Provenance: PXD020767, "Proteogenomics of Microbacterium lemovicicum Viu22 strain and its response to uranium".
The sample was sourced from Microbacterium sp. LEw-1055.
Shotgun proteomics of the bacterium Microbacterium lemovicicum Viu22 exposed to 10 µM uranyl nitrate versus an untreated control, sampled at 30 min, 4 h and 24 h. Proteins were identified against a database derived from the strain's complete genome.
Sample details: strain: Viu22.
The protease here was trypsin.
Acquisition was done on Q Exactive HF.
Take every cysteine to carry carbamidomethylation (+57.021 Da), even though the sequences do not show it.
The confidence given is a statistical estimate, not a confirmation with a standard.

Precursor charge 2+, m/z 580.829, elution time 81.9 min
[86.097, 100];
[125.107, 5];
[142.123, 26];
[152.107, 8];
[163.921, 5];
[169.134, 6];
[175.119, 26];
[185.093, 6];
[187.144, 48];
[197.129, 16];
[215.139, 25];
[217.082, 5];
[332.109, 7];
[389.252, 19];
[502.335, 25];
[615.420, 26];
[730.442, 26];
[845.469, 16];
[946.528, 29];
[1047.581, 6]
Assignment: LTTDDLITLR
Confidence: secure, 99%
Mods: none; Chemical formula: C50H89N13O18; Theoretical neutral mass: 1159.6449 Da; Explained intensity: 86%; Neutral mass: 1159.643 Da; Order taken from the database: L1-T2, T8-L9
Fragment matches:
| m/z | ion |
|---|---|
| 86.097 | immonium L/I |
| 175.119 | y1 |
| 187.144 | a2 |
| 197.129 | b2-18 |
| 215.139 | b2 |
| 217.082 | internal TD |
| 332.109 | internal TDD |
| 389.252 | y3 |
| 502.335 | y4 |
| 615.420 | y5 |
| 730.442 | y6 |
| 845.469 | y7 |
| 946.528 | y8 |